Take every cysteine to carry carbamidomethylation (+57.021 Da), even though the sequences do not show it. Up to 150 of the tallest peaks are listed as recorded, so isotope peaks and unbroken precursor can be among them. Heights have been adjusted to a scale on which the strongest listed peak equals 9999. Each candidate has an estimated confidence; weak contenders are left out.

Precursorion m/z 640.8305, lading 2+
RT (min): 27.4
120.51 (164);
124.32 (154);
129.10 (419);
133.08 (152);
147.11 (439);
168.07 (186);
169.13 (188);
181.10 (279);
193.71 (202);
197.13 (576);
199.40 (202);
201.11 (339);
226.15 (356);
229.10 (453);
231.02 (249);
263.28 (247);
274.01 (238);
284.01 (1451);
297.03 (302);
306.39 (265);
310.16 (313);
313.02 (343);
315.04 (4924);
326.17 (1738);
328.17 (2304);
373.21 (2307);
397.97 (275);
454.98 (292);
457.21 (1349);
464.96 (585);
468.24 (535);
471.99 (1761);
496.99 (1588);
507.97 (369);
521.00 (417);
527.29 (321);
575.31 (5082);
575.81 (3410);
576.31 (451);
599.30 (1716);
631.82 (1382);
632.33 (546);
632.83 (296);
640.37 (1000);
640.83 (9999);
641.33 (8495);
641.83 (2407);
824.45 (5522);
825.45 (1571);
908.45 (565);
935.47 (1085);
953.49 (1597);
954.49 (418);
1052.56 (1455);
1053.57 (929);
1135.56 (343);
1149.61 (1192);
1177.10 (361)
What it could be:
1. MPVEPKPEPEK 99%
PTMs: none
Formula: C57H93N13O18S
Calculated monoisotopic mass: 1279.6482 Da
Precursor mass error: -1.4 ppm
Bond coverage: 7 of 10
Protein's organism: Homo sapiens
Assignments:
147.11  y1
373.21  y3
599.30  y5
824.45  y7
953.49  y8
1052.56  y9
1149.61  y10
575.31  y10(2+)
229.10  b2
328.17  b3
457.21  b4
908.45  b8
129.10  y1-H2O
468.24  y8-H2O(2+)
310.16  b3-H2O
201.11  a2
631.82  parent-H2O(2+)
640.83  parent(2+)
169.13  int(PV-CO)
197.13  int(PV)
226.15  int(PK)
326.17  int(PVE)
575.81  y10(2+)+i
576.31  y10(2+)+2i
632.33  parent-H2O(2+)+i
632.83  parent-H2O(2+)+2i
641.33  parent(2+)+i
641.83  parent(2+)+2i
825.45  y7+i
954.49  y8+i
1053.57  y9+i

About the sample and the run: Organism(s): Homo sapiens. The technique used to fragment the peptides was HCD.